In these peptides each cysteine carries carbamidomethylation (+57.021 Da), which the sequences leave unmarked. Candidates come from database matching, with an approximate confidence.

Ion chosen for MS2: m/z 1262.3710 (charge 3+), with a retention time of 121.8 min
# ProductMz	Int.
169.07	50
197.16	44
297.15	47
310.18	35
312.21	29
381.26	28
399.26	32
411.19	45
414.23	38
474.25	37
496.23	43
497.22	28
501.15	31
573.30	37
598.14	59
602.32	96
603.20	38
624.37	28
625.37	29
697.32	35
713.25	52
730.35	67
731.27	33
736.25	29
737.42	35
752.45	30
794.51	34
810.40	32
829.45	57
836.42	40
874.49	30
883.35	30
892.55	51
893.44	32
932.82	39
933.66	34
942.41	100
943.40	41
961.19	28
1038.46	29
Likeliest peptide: GKIDPILVSDPAQVATMLAPVLTGNDLILVQGAGNVGK (0.90)
Monoisotopic mass: 3784.0808 Da | Precursor error: +2.7 ppm | Explained intensity: 48% | Bond coverage: 11 of 37 | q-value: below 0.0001 | Observed mass: 3784.091 Da | Stretches of unproven order: G1-D4, P5-I6, S9-D10, P11-A19, P20-I28, G32-A33, G34-K38
Fragment matches: 942.41 (y10), 602.32 (y7), 730.35 (y8), 829.45 (y9), 169.07 (b2-NH3), 943.40 (y10 M+1), 836.42 (b8), 932.82 (y19²⁺), 603.20 (y7 M+1), 414.23 (b4), 474.25 (y5), 737.42 (b7), 731.27 (y8 M+1), 399.26 (y4-H2O), 1038.46 (b10), 624.37 (b6), 961.19 (b19²⁺)

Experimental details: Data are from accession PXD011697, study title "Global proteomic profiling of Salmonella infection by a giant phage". Material from Salmonella phage SPN3US was analysed. Recorded for this sample: material: cells; medium: M9CA medium with glucose. The digest was prepared with trypsin. Note that the instrument was Orbitrap Fusion Lumos. Fragment m/z values are accurate only to about 0.5.